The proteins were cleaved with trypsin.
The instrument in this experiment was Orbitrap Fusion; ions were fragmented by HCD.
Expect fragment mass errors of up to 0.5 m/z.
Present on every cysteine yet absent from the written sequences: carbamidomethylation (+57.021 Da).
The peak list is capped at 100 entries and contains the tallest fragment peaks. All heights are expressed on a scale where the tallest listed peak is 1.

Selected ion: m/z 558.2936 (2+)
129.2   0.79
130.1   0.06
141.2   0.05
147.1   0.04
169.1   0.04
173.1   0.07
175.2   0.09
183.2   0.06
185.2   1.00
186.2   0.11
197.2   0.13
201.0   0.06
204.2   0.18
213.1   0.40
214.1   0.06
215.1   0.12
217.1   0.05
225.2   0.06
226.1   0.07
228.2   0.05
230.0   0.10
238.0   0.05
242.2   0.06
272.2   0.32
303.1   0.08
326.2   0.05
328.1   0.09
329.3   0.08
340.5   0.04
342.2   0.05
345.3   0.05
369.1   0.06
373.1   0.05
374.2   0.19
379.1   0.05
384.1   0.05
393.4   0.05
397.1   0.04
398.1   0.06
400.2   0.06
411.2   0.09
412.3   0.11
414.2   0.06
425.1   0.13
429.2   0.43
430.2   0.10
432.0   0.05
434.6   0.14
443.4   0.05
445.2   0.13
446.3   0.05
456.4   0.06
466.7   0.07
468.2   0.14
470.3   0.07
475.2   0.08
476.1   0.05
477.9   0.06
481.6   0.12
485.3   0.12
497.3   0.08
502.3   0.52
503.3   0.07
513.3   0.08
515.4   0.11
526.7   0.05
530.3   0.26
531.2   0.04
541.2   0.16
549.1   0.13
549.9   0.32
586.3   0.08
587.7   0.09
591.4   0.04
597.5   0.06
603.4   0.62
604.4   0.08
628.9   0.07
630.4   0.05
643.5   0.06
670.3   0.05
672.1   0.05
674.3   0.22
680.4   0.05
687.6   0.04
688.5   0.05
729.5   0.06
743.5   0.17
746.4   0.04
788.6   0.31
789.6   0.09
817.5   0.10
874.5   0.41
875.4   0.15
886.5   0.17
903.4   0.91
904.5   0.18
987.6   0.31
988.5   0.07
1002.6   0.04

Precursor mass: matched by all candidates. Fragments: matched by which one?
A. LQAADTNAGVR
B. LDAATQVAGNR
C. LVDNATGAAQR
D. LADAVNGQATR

C. Matches (b and y ions) = 5 for A, 3 for B, 13 for C and 7 for D.

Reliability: confident, 99%
Ions assigned: 175.2 is y1 | 185.2 is a2 | 213.1 is b2 | 303.1 is y2 | 328.1 is b3 | 374.2 is y3 | 414.2 is a4 | 425.1 is b4-NH3 | 445.2 is y4 | 446.3 is y4 isotope | 485.3 is y5-NH3 or a5 | 502.3 is y5 | 503.3 is y5 isotope | 513.3 is b5 | 549.1 is parent-H2O++ | 603.4 is y6 | 604.4 is y6 isotope | 674.3 is y7 | 788.6 is y8 | 789.6 is y8 isotope | 903.4 is y9 | 904.5 is y9 isotope | 1002.6 is y10